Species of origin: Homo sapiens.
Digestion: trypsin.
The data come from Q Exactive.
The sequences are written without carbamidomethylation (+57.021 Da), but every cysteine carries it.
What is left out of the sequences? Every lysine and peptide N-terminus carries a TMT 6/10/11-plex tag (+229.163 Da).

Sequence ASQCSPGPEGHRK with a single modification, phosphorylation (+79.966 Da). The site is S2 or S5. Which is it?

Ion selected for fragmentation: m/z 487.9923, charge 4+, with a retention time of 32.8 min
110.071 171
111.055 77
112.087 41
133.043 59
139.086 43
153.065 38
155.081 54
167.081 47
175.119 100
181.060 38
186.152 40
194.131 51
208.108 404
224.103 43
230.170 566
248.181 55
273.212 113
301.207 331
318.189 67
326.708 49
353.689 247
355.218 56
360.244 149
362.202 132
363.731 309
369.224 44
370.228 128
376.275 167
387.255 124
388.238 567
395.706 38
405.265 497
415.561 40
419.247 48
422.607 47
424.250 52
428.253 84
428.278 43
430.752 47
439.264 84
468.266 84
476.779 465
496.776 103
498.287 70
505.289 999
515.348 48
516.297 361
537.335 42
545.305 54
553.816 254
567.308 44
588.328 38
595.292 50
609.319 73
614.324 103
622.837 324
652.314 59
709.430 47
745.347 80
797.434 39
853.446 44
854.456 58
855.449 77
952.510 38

b2 at 388.238 and b3 at 516.297 can be matched with the modification on S5, but not with it on S2. So it is S5: ASQCS[Phospho]PGPEGHRK.

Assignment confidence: 0.99
Annotation: 376.275 -> y1; 363.731 -> y4++; 428.253 -> y5++; 476.779 -> y6++; 318.189 -> y6+++; 505.289 -> y7++; 553.816 -> y8++; 301.207 -> b1; 388.238 -> b2; 516.297 -> b3; 515.348 -> y2-NH3; 326.708 -> y3-NH3++; 709.430 -> y4-NH3; 355.218 -> y4-NH3++; 419.247 -> y5-H2O++; 468.266 -> y6-NH3++; 496.776 -> y7-NH3++; 545.305 -> y8-NH3++; 588.328 -> y9-H3PO4++; 370.228 -> b2-H2O; 498.287 -> b3-H2O; 745.347 -> b5-H3PO4; 273.212 -> a1; 360.244 -> a2; 155.081 -> PG internal; 110.071 -> immonium H; 112.087 -> immonium R-NH3; 133.043 -> immonium C(cam); 230.170 -> tag ion